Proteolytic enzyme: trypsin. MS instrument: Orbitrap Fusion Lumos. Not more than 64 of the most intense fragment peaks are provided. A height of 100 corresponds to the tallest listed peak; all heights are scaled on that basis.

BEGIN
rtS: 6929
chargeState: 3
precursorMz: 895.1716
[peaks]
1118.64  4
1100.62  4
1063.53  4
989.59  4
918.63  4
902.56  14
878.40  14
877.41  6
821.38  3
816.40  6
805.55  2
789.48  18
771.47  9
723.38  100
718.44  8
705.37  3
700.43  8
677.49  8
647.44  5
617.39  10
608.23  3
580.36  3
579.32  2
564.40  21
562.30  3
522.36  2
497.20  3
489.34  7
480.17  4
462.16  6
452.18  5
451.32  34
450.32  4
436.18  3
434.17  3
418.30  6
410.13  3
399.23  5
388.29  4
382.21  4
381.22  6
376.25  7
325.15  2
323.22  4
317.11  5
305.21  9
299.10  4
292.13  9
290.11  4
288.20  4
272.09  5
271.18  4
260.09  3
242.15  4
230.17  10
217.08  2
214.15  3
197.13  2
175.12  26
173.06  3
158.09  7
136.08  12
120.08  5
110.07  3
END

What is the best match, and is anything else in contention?
[TMTpro]-ALQTALSESGDSSDVLQILK[TMTpro] [99%]

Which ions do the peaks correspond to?
260.09	int. SGD
305.21	whole tag
376.25	b1
451.32	y1
489.34	b2
564.40	y2
617.39	b3
677.49	y3
700.43	b4-18
718.44	b4
771.47	b5-18
789.48	b5
805.55	y4
902.56	b6
918.63	y5
989.59	b7
1100.62	b8-18
1118.64	b8